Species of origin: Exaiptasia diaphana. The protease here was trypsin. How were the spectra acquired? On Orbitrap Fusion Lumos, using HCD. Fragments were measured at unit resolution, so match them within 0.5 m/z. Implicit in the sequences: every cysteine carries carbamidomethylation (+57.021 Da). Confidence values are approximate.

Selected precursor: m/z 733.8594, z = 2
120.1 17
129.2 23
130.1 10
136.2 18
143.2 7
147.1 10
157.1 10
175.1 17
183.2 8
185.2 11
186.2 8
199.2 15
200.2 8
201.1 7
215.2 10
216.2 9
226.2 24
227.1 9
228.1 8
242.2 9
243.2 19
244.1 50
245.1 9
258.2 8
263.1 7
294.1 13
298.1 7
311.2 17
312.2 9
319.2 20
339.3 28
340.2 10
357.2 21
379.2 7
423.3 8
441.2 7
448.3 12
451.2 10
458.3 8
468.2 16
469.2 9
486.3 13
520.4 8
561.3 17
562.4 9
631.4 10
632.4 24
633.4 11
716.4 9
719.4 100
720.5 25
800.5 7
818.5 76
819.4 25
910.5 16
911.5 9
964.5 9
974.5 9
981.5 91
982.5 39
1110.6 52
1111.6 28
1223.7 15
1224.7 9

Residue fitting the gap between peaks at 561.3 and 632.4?
The gap amounts to 71.1; the matching residue is alanine (A) at residue mass 71.0.

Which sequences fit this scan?
ENLEYVSALESGR (confident)

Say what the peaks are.
136.2 [imm(Y)]; 157.1 [y1-H2O]; 175.1 [y1]; 215.2 [y2-NH3]; 226.2 [b2-H2O]; 244.1 [b2]; 319.2 [y3]; 339.3 [b3-H2O]; 357.2 [b3]; 448.3 [y4]; 458.3 [a4]; 468.2 [b4-H2O]; 486.3 [b4]; 561.3 [y5]; 631.4 [b5-H2O]; 632.4 [y6]; 633.4 [y6 iso1]; 719.4 [y7]; 720.5 [y7 iso1]; 800.5 [y8-H2O]; 818.5 [y8]; 819.4 [y8 iso1]; 964.5 [y9-NH3]; 981.5 [y9]; 982.5 [y9 iso1]; 1110.6 [y10]; 1111.6 [y10 iso1]; 1223.7 [y11]; 1224.7 [y11 iso1]

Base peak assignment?
The peak at m/z 719.4 is the ion y7, which here means the last 7 residues (SALESGR), charge 1+.

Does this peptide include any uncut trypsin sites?
None.

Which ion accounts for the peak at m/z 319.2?
Peak at m/z 319.2, assigned y3: the last 3 residues (SGR), charge 1+.

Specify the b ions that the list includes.
b2, b3 and b4.